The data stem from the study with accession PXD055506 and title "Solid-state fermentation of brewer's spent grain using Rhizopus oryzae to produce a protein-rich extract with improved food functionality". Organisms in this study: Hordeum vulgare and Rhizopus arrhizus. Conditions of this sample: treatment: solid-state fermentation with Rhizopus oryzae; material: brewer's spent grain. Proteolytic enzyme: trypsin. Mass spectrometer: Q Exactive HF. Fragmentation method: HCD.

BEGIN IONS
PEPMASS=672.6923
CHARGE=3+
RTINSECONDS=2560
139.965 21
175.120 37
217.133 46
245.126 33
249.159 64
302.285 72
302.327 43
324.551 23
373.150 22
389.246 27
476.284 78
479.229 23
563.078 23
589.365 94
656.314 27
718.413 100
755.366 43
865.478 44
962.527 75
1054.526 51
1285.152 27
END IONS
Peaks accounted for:
175.12 y1
389.25 y3
476.28 y4
589.37 y5
718.41 y6
865.48 y7
962.53 y8
656.31 b6
1054.53 b10
249.16 a2
217.13 int PF-CO
245.13 int PF
Sequence: IYNAGHVLADPFEISTLR
ID confidence: 0.90
Calculated mass: 2015.0476 Da | Matched intensity: 69% | Backbone bonds with an ion: 8 of 17 | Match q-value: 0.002 | Source protein: Cytosol aminopeptidase domain-containing protein (G6F51_003180, A0A9P6YJE4) | Location: 432-449 | Precursor neutral mass: 2015.055 Da